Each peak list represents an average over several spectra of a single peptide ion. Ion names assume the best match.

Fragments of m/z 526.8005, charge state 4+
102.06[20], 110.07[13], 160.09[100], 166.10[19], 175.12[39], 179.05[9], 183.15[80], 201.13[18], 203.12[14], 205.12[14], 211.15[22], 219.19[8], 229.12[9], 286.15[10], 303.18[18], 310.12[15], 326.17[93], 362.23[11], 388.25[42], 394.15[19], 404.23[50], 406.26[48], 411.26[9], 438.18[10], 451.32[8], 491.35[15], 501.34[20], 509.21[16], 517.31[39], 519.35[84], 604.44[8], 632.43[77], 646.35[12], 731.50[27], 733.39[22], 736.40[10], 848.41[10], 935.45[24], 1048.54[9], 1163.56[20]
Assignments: 175.12 [y1 +R] | 303.18 [y2 +Q] | 404.23 [y3 +T] | 517.31 [y4 +L] | 646.35 [y5 +E] | 733.39 [y6 +S] | 848.41 [y7 +D] | 935.45 [y8 +S] | 1048.54 [y9 +I] | 1163.56 [y10 +D] | 406.26 [b1 +(itraq8)-T] | 519.35 [b2 +I] | 632.43 [b3 +L] | 731.50 [b4 +V] | 286.15 [y2-NH3] | 501.34 [b2-H2O] | 491.35 [a2] | 604.44 [a3] | 183.15 [int. PI-CO] | 201.13 [int. IS] | 211.15 [int. PI] | 229.12 [int. ID] | 326.17 [int. PID] | 102.06 [imm E]
First choice: (itraq8)-TILVPIDISDSELTQR
Posterior probability: 0.99
Modified residues: an iTRAQ 8-plex tag on the N-terminus; Elemental formula: C85[13C]7H158N23[15N]O31; Theoretical neutral mass: 2103.1730 Da; Share of listed intensity explained: 71%; Cleavages seen: 14 of 15; From protein: Universal stress protein F (uspF, P37903); Species: Escherichia coli

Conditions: The material is from Escherichia coli. Acquired with HCD fragmentation.